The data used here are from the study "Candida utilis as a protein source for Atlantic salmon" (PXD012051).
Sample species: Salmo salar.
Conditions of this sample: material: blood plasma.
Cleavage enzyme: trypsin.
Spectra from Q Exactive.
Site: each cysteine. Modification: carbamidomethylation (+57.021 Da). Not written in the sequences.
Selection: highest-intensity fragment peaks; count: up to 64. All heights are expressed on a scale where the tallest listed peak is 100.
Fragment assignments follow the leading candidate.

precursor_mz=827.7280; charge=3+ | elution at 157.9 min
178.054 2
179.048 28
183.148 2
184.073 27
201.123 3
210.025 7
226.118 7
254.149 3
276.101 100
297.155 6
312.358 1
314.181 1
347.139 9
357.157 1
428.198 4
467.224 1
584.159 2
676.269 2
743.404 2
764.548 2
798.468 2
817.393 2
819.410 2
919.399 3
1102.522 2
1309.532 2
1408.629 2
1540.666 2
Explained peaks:
- y1, 179.048
- y2, 276.101
- y3, 347.139
- b3, 357.157
- b4, 428.198
- b8, 919.399
- b12, 1309.532
- b13, 1408.629
- int. TV, 201.123
- int. PQ, 226.118
- int. PQA, 297.155
What it could be:
- MPQASFQEMAGMVDKIVATVAPC	0.90
Molecular formula: C106H173N27O33S4
Theoretical neutral mass: 2480.1572 Da
Matched intensity: 73%
Backbone bonds with an ion: 8 of 22
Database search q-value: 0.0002
Measured neutral mass: 2480.162 Da
Specificity: one end was not made by the enzyme
Residues whose order the peaks leave open: M1-Q3, S5-E8, M9-M12, D14-V20